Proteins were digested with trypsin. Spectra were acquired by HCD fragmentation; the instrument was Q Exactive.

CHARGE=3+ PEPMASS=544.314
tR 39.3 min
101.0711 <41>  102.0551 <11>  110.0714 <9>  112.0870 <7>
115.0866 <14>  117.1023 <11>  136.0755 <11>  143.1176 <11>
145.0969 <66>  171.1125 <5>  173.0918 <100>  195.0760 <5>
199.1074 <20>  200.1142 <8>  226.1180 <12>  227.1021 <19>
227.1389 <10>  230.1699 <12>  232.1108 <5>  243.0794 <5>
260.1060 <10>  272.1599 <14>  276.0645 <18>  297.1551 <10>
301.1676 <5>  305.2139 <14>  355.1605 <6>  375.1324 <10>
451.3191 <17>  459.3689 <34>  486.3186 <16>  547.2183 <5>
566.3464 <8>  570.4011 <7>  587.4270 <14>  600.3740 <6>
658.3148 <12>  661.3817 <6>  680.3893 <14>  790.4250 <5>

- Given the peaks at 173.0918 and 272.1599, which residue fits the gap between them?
  Spacing 99.0681 -> valine (V), residue mass 99.0684.

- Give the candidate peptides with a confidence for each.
  1. TAVC[Carbamidomethyl]DIPPRGLK[TMTpro] (0.99)

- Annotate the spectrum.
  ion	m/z
imm R-NH3	112.0870
a(2)	145.0969
b(2)	173.0918
b(3)	272.1599
whole tag	305.2139
internal VC[Carbamidomethyl]D	375.1324
y(1)	451.3191
y(6) 2+	486.3186
b(5)	547.2183
y(8) 2+	600.3740
y(9) 2+	680.3893

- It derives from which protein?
  Tubulin beta-4A chain (TUBB4A, P04350), residues 351 to 362 (other genes whose proteins hold it: 6).